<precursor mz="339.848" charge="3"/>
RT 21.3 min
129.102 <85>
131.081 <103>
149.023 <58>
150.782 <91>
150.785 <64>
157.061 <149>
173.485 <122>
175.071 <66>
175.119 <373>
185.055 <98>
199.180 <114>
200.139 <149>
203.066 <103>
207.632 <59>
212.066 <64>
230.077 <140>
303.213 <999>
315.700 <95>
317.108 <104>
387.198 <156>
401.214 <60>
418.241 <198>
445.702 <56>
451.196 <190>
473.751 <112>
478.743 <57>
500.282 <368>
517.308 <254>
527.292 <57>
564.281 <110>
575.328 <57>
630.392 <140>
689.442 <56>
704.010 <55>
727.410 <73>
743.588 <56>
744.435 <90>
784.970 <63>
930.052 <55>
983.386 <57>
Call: ASDNLVDKR
Chance of being right: 99%
Mods: none
Chemical formula: C41H72N14O16
Calculated mass: 1016.5251 Da
Explained intensity: 63%
Taxon: Chlamydomonas reinhardtii
Measured neutral mass: 1016.522 Da
Order not shown by the fragments: S2-D3
Peak assignments: y1 = 175.119, y2 = 303.213, y3 = 418.241, y4 = 517.308, y5 = 630.392, y5++ = 315.700, y6 = 744.435, y8++ = 473.751, y3-NH3 = 401.214, y4-NH3 = 500.282, y6-NH3 = 727.410, a2 = 131.081, int SD-CO = 175.071, int SD-H2O = 185.055, int SD = 203.066, int DN = 230.077, int SDN = 317.108

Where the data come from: Taxonomy: Chlamydomonas reinhardtii. Soluble secretome of mating Chlamydomonas reinhardtii gametes (plus and minus mixed) was analysed to find proteases and cleaved extracellular matrix proteins such as pherophorins. Proteins were fractionated by SDS-PAGE gel slices and identified by LC-MS/MS. Runs are replicate secretome preparations without a comparison between conditions. Experimental condition: material: soluble secretome of mating gametes; extract: SDS-PAGE gel slice, tryptic digest. Proteolysis: trypsin. MS instrument: Orbitrap Fusion.